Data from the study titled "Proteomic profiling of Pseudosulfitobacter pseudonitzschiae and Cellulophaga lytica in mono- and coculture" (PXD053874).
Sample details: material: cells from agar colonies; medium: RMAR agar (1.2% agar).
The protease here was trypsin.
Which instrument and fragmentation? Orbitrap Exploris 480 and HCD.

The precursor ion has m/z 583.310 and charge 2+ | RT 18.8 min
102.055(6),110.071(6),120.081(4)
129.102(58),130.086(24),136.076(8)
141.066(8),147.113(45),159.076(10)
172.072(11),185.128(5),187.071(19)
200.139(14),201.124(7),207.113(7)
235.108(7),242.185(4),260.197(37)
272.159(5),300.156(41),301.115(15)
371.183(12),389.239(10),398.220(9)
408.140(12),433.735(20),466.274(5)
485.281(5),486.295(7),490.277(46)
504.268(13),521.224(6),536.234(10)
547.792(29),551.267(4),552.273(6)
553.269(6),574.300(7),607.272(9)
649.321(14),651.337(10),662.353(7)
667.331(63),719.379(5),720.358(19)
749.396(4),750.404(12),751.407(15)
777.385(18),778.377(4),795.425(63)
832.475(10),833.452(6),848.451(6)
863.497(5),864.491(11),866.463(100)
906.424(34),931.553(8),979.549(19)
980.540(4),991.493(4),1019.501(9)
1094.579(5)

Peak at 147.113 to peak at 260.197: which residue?
Gap: 113.084 | Match: leucine or isoleucine (L/I) | Residue mass: 113.084

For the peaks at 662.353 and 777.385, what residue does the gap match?
The gap amounts to 115.032; the matching residue is aspartate (D) at residue mass 115.027.

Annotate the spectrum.
y1 = 147.113, y2 = 260.197, y3 = 389.239, y4 = 504.268, y5 = 667.331, y6 = 795.425, y6(2+) = 398.220, y7 = 866.463, y7(2+) = 433.735, y8 = 979.549, y8(2+) = 490.277, y9 = 1094.579, y9(2+) = 547.792, b2 = 187.071, b3 = 300.156, b6 = 662.353, b7 = 777.385, b8 = 906.424, b9 = 1019.501, y1-18 = 129.102, y1-17 = 130.086, y2-18 = 242.185, y5-18 = 649.321, y7-18 = 848.451, a2 = 159.076, a3 = 272.159, precursor-18(2+) = 574.300, IA internal = 185.128, AK internal = 200.139, YDE internal = 408.140, YDEL internal = 521.224, KYDE internal = 536.234, immonium E = 102.055, immonium Y = 136.076

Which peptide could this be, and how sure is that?
#1 ADIAKYDELK [almost certain, 99%]

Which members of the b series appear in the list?
b2, b3, b6, b7, b8 and b9.

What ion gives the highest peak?
m/z 866.463 = y7; the last 7 residues (AKYDELK), charge 1+.